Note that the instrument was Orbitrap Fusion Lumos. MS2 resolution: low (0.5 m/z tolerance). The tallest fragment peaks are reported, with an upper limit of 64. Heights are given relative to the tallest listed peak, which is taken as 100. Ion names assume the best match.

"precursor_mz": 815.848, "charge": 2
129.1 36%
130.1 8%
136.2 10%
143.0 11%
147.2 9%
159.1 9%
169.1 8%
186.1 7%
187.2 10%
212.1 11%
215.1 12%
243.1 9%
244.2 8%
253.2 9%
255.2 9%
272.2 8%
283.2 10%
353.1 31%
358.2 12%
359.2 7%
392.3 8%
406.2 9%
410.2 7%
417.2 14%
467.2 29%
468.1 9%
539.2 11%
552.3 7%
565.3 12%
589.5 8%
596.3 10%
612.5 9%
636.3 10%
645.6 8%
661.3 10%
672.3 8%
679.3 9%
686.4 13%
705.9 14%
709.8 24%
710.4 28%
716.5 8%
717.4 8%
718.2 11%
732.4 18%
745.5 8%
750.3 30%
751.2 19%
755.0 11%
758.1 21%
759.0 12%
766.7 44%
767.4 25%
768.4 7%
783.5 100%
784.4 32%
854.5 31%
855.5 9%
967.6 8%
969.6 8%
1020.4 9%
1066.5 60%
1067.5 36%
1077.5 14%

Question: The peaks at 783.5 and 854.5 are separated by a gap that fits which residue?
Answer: Gap: 71.0 | Match: alanine (A) | Residue mass: 71.0

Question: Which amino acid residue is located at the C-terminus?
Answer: Arginine (R)

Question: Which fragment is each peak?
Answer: y4 (417.2); y6 (589.5); y7 (686.4); y8 (783.5); y8++ (392.3); y9 (854.5); y10 (969.6); y11 (1066.5); b3 (212.1); b4 (283.2); b6 (565.3); y2-NH3 (215.1); b6-H3PO4 (467.2); b8-H3PO4 (679.3); b9-H3PO4 (750.3); a4 (255.2); precursor-H3PO4++ (766.7); b6-H3PO4 iso1 (468.1); b9-H3PO4 iso1 (751.2); y8 iso1 (784.4); y9 iso1 (855.5); y11 iso1 (1067.5)

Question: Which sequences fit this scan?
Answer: {"GGPAS(+79.97)DPDAPPTAGQGR": "99%"}

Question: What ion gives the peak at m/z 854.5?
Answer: m/z: 854.5 | Ion: y9 | Description: the last 9 residues (APPTAGQGR), charge 1+

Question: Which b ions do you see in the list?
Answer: b3, b4 and b6.

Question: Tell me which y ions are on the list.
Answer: y4, y6, y7, y8, y9, y10 and y11.